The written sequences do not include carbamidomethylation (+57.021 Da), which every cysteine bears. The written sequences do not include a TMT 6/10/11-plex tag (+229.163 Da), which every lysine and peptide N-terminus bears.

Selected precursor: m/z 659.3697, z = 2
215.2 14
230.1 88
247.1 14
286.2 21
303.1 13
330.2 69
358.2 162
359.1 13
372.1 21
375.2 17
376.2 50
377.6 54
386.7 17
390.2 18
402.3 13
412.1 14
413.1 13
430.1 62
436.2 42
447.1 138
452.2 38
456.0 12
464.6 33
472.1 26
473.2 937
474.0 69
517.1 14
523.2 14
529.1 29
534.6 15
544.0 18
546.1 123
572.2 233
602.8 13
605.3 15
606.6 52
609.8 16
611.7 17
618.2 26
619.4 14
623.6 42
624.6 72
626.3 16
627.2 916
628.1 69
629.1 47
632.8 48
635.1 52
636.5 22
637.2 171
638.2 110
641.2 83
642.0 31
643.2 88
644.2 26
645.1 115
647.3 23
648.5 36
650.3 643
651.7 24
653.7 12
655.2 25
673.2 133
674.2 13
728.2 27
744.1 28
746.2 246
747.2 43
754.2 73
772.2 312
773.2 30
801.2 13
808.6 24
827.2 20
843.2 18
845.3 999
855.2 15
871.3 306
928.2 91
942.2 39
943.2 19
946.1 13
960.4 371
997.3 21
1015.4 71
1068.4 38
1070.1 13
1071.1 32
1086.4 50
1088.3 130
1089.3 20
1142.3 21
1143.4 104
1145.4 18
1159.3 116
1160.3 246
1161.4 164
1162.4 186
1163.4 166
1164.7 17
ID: QDVTVVGSAGR (confidence 99%)
Share of listed intensity explained: 59%
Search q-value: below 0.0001
Precursor neutral mass: 1316.725 Da
Residues the ladder does not order: none
Assigned peaks: 447.1 -> y5, 546.1 -> y6, 746.2 -> y8, 845.3 -> y9, 960.4 -> y10, 358.2 -> b1, 473.2 -> b2, 572.2 -> b3, 673.2 -> b4, 772.2 -> b5, 871.3 -> b6, 928.2 -> b7, 1015.4 -> b8, 1086.4 -> b9, 1143.4 -> b10, 372.1 -> y4-H2O, 430.1 -> y5-NH3, 529.1 -> y6-NH3, 728.2 -> y8-H2O, 827.2 -> y9-H2O, 655.2 -> b4-H2O, 754.2 -> b5-H2O, 997.3 -> b8-H2O, 1068.4 -> b9-H2O, 330.2 -> a1, 645.1 -> y7 or a4, 650.3 -> parent-H2O 2+, 359.1 -> b1 isotope, 474.0 -> b2 isotope, 674.2 -> b4 isotope, 747.2 -> y8 isotope, 773.2 -> b5 isotope

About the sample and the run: The sample was obtained from Mus musculus. Proteins were cut into peptides with trypsin. Fragmented using CID. Fragments were measured at unit resolution, so match them within 0.5 m/z.